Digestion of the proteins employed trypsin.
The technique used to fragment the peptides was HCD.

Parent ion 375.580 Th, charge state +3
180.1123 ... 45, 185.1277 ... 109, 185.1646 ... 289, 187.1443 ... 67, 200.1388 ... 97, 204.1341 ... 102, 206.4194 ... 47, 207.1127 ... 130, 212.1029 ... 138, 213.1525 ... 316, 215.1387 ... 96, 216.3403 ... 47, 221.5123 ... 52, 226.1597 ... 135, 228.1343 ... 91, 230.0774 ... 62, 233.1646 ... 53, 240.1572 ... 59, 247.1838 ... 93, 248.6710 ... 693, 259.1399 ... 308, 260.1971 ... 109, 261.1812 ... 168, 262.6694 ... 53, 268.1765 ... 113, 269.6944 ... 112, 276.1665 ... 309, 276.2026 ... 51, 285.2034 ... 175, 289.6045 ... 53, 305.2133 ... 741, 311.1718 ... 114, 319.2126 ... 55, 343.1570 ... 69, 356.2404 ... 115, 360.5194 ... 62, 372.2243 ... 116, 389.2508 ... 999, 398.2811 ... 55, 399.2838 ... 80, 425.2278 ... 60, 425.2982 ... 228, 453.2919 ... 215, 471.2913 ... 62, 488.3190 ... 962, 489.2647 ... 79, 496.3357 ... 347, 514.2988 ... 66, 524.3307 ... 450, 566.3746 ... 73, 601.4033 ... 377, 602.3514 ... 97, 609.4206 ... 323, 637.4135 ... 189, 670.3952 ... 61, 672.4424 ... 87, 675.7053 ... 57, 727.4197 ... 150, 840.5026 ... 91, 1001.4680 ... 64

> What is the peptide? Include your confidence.
1. RKPAALVLTR (prob. 0.99)

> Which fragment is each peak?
[(276.1665, "y2"), (389.2508, "y3"), (488.3190, "y4"), (601.4033, "y5"), (672.4424, "y6"), (285.2034, "b2"), (453.2919, "b4"), (524.3307, "b5"), (262.6694, "b5++"), (637.4135, "b6"), (319.2126, "b6++"), (259.1399, "y2-NH3"), (372.2243, "y3-NH3"), (471.2913, "y4-NH3"), (268.1765, "b2-NH3"), (425.2982, "a4"), (496.3357, "a5"), (609.4206, "a6"), (187.1443, "internal-LT-CO"), (215.1387, "internal-LT")]
Probable second peptide in the scan: LAVLGRPNVGK, charge 3, m/z 375.24; its peaks: b2 185.1277, y2 204.1341, y5 514.2988, y6 670.3952, y7 727.4197, y8 840.5026